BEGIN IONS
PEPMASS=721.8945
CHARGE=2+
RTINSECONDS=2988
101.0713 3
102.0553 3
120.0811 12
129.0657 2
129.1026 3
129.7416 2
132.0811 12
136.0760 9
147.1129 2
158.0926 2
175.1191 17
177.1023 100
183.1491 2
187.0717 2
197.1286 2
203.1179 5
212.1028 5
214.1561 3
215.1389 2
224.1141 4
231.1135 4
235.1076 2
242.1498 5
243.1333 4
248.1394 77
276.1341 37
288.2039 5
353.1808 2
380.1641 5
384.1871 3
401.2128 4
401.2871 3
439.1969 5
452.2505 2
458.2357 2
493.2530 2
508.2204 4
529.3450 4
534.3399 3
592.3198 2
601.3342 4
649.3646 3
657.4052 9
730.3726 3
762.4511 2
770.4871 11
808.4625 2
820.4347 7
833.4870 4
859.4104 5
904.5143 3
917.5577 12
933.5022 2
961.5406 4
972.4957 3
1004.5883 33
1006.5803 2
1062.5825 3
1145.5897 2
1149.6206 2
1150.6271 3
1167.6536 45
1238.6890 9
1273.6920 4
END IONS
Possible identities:
1. [Carbamidomethyl]-FAYSFLQQLIR, 0.75
Identified fragments: 175.1191 (y1); 288.2039 (y2); 401.2871 (y3); 529.3450 (y4); 657.4052 (y5); 770.4871 (y6); 917.5577 (y7); 1004.5883 (y8); 1167.6536 (y9); 1238.6890 (y10); 276.1341 (b2); 439.1969 (b3); 158.0926 (y1-NH3); 1150.6271 (y9-NH3); 508.2204 (b4-H2O); 177.1023 (a1); 248.1394 (a2); 214.1561 (int LQ-CO); 235.1076 (int AY); 242.1498 (int LQ); 101.0713 (Imm-Q); 120.0811 (Imm-F); 136.0760 (Imm-Y)

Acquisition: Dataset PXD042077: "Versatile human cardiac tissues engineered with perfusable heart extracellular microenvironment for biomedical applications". Sample species: Sus scrofa domesticus. Sample conditions: material: decellularized heart extracellular matrix hydrogel. Proteolysis was carried out with trypsin. Acquisition: HCD on Q Exactive HF.